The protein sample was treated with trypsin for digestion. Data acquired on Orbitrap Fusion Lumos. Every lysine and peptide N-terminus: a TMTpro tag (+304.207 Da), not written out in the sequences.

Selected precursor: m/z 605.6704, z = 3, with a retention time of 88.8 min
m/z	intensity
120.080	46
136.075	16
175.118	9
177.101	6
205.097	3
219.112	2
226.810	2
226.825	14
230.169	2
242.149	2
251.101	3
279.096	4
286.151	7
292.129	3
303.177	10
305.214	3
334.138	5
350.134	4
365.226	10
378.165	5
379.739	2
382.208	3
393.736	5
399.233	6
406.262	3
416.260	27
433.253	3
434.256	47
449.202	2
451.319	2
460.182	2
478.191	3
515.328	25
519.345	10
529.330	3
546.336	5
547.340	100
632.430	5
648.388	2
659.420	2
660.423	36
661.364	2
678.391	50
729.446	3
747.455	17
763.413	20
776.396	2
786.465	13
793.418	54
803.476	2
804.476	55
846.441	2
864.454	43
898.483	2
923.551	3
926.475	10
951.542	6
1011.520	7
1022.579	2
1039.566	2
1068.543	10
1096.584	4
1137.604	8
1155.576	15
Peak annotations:
175.118: y1
303.177: y2
416.260: y3
515.328: y4
678.391: y5
793.418: y6
864.454: y7
1011.520: y8
1068.543: y9
1155.576: y10
434.256: b1
547.340: b2
660.423: b3
747.455: b4
804.476: b5
951.542: b6
1022.579: b7
1137.604: b8
286.151: y2-NH3
399.233: y3-NH3
661.364: y5-NH3
776.396: y6-NH3
846.441: y7-H2O
529.330: b2-H2O
729.446: b4-H2O
786.465: b5-H2O
406.262: a1
519.345: a2
632.430: a3
923.551: a6
177.101: int GF-CO
205.097: int GF
219.112: int FA
242.149: int LQ
251.101: int DY-CO
279.096: int DY
292.129: int SGF
334.138: int FAD
350.134: int ADY
378.165: int DYV
449.202: int ADYV
120.080: F immonium
136.075: Y immonium
305.214: intact tag
Candidate: ELISGFADYVLQR (prob. 99%)
Formula: C77[13C]7H132N18[15N]2O24
Mass error: -0.3 ppm
Explained intensity: 88%
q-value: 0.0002
Neutral mass: 1813.989 Da
Order not fixed by the main ion series: none